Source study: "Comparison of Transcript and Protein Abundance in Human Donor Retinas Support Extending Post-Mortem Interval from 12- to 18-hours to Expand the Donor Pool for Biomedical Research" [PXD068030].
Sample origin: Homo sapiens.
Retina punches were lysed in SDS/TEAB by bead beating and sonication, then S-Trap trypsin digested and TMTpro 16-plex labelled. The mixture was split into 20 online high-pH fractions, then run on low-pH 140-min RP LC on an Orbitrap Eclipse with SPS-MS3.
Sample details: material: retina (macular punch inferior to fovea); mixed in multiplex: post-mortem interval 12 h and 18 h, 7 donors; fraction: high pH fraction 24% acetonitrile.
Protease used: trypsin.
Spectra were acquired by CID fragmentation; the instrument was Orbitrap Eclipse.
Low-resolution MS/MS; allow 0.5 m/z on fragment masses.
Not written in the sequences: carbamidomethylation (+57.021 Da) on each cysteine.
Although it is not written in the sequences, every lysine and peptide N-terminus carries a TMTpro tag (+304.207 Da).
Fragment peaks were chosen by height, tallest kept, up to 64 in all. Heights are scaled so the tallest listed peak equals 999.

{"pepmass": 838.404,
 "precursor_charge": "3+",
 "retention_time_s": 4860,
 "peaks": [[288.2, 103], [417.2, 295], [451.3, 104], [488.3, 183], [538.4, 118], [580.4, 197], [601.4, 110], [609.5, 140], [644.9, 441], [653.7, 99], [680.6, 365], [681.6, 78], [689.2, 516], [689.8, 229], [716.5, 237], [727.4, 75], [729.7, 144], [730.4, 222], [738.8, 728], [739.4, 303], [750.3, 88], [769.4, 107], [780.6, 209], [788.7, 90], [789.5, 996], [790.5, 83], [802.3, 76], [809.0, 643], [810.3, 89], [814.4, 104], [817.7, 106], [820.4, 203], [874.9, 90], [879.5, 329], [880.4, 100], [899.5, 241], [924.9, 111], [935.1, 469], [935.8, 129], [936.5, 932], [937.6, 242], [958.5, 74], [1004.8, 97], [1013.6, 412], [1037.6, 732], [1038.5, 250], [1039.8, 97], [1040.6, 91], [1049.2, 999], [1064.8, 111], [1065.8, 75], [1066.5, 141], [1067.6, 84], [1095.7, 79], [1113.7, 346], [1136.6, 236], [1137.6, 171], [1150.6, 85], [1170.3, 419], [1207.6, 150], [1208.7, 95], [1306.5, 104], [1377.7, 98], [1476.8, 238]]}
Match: FCDSSGNSFAVTGYDLAEIR - 99%
Theoretical neutral mass: 2512.1865 Da | Explained intensity: 71% | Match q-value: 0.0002 | Source protein: WD repeat-containing protein 54 (WDR54, Q9H977) | Protein positions: 310-329
Peak assignments:
- 288.2: y2
- 417.2: y3
- 488.3: y4
- 601.4: y5
- 716.5: y6
- 879.5: y7
- 936.5: y8
- 1037.6: y9
- 1136.6: y10
- 1207.6: y11
- 727.4: b3
- 814.4: b4
- 451.3: b5(2+)
- 958.5: b6
- 1306.5: b9
- 1377.7: b10
- 689.2: b10(2+)
- 1476.8: b11
- 738.8: b11(2+)
- 789.5: b12(2+)
- 899.5: b14(2+)
- 1013.6: b16(2+)
- 1049.2: b17(2+)
- 1113.7: b18(2+)
- 1170.3: b19(2+)
- 769.4: y14-H2O(2+)
- 680.6: b10-H2O(2+)
- 780.6: b12-H2O(2+)
- 809.0: b13-H2O(2+)
- 880.4: y7 13C
- 937.6: y8 13C
- 1038.5: y9 13C
- 1137.6: y10 13C
- 1208.7: y11 13C